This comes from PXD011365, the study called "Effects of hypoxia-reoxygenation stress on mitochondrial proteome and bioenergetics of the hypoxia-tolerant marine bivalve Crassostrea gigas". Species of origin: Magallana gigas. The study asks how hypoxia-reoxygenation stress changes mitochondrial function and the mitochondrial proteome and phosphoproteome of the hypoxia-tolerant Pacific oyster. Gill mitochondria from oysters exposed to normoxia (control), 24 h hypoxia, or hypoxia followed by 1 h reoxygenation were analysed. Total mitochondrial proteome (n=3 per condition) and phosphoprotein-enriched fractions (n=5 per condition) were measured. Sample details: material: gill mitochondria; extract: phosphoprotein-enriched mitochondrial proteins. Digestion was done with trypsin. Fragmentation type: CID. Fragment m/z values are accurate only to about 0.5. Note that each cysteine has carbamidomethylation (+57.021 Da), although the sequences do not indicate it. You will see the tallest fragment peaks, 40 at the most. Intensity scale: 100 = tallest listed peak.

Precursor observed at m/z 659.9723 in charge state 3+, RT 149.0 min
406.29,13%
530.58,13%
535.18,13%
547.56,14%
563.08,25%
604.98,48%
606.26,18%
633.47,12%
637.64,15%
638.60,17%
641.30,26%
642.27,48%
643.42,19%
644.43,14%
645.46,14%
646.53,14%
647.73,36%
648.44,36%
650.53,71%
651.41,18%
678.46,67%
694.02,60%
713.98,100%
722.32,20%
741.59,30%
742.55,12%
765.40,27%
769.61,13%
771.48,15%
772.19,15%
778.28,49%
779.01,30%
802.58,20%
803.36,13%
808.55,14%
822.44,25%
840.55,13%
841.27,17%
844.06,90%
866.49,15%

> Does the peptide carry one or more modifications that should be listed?
None to report.

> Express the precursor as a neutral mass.
Applying (m/z − 1.00728) × 3 yields 1976.895 Da.

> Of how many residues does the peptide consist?
Its length is 16 residues.

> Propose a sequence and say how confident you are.
QYMEAFNSELDAFKER 0.99

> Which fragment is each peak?
535.18  b4-NH3
604.98  y10^2
606.26  b5-NH3
650.53  y5
651.41  y5+i
678.46  y11^2
713.98  y12^2
765.40  y6
778.28  y13^2
844.06  y14^2

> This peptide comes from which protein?
Hsp90 chaperone protein kinase-targeting subunit (A0A8W8JDB6), residues 246 to 261 (shared; other genes: 2).